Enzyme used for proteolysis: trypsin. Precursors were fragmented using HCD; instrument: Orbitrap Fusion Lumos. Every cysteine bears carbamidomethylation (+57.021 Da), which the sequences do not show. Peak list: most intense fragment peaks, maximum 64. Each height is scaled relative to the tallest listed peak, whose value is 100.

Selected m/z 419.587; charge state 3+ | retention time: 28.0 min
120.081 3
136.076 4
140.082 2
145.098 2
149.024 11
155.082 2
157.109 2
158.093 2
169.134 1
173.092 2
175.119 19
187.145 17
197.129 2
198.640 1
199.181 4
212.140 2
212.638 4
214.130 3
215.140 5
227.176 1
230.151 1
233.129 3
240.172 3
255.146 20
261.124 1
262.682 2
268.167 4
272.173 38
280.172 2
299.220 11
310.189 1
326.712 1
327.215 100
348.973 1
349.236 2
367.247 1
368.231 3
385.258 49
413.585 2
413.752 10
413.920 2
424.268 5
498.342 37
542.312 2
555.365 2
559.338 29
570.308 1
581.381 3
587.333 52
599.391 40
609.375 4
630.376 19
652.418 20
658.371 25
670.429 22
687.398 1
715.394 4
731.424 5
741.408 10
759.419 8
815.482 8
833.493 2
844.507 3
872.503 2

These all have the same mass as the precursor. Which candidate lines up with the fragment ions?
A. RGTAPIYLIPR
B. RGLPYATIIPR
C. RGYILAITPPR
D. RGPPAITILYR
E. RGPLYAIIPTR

RGLPYATIIPR (B). b and y ions matched in the spectrum: 8 for A, 15 for B, 3 for C, 2 for D and 9 for E.

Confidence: 99%
Assignments: y1 at 175.119 | y2 at 272.173 | y3 at 385.258 | y4 at 498.342 | y5 at 599.391 | y6 at 670.429 | y7 at 833.493 | b2 at 214.130 | b3 at 327.215 | b4 at 424.268 | b4++ at 212.638 | b5 at 587.333 | b6 at 658.371 | b7 at 759.419 | b8 at 872.503 | y1-H2O at 157.109 | y1-NH3 at 158.093 | y2-NH3 at 255.146 | y3-H2O at 367.247 | y3-NH3 at 368.231 | y5-H2O at 581.381 | y6-H2O at 652.418 | y6-H2O++ at 326.712 | y7-H2O at 815.482 | y10-NH3++ at 542.312 | b3-NH3 at 310.189 | b5-NH3 at 570.308 | b7-H2O at 741.408 | a3 at 299.220 | a5 at 559.338 | a6 at 630.376 | a7 at 731.424 | a8 at 844.507 | precursor-H2O+++ at 413.585 | int AT-CO at 145.098 | int AT-H2O at 155.082 | int AT at 173.092 | int TI-CO at 187.145 | int TI-H2O at 197.129 | int II-CO at 199.181 | int TI at 215.140 | int II at 227.176 | int PY-CO at 233.129 | int PY at 261.124 | int GLP at 268.167 | imm Y at 136.076 | precursor-H2O+++ isotope at 413.920